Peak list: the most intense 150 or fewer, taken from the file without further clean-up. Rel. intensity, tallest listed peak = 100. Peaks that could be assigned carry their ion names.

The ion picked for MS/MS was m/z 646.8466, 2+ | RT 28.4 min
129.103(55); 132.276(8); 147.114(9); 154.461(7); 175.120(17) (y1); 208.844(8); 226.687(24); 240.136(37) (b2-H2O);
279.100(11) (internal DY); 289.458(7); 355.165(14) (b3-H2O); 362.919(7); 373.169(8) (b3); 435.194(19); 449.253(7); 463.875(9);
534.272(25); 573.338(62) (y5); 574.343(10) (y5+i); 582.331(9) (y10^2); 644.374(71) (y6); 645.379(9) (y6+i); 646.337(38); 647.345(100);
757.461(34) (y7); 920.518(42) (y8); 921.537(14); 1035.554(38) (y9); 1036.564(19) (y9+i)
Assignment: EKDYLAPTTVR (prob. 99%)
Mass error: +1.1 ppm
Bonds covered: 7 of 10
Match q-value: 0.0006
Protein match: Zinc finger homeobox protein 4 (ZFHX4, Q86UP3)
Location: 3001-3011
Species: Homo sapiens
Order not fixed by the main ion series: P7-V10

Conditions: Source species: Homo sapiens. Sample details: strain: HEK293T; material: nuclear extract; extract: pull-down with biotinylated G4-containing core promoter DNA; treatment: vehicle (DMSO). Proteins were proteolysed with trypsin. Instrument used: Orbitrap Exploris 480. Fragmentation used: HCD.